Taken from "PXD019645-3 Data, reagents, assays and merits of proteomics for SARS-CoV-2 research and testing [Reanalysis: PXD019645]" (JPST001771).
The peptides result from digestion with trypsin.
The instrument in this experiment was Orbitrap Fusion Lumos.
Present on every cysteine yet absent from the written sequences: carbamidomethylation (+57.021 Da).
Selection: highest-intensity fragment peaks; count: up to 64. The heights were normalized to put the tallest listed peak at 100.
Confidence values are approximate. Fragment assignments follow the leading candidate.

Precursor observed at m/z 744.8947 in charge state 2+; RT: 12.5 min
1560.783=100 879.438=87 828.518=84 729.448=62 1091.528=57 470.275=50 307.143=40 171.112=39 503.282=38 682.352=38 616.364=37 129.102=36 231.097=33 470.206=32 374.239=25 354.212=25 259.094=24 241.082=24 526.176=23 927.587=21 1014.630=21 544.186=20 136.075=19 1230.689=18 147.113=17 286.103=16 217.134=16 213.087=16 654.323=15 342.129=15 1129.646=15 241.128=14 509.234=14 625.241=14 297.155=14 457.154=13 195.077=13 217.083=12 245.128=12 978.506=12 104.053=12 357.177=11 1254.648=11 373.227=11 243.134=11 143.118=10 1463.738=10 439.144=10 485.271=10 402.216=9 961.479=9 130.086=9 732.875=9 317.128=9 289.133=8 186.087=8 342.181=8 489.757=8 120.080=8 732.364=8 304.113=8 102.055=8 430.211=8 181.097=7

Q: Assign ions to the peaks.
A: 147.113 [y(1)], 374.239 [y(3)], 503.282 [y(4)], 616.364 [y(5)], 729.448 [y(6)], 828.518 [y(7)], 927.587 [y(8)], 1014.630 [y(9)], 1129.646 [y(10)], 1230.689 [y(11)], 259.094 [b(2)], 129.102 [y(1)-H2O], 130.086 [y(1)-NH3], 485.271 [y(4)-H2O], 241.082 [b(2)-H2O], 342.129 [b(3)-H2O], 457.154 [b(4)-H2O], 544.186 [b(5)-H2O], 102.055 [a(1)], 231.097 [a(2)], 286.103 [internal-TDS-H2O], 304.113 [internal-TDS], 357.177 [internal-IEN]

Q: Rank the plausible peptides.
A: EETDSVVLIENLK
Estimated confidence: near certain, 99%
Other possibilities: none

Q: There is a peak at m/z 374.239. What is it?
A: You are looking at y(3) at m/z 374.239, which corresponds to the last 3 residues (NLK), charge 1+.

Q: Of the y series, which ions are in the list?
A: y1, y3, y4, y5, y6, y7, y8, y9, y10 and y11.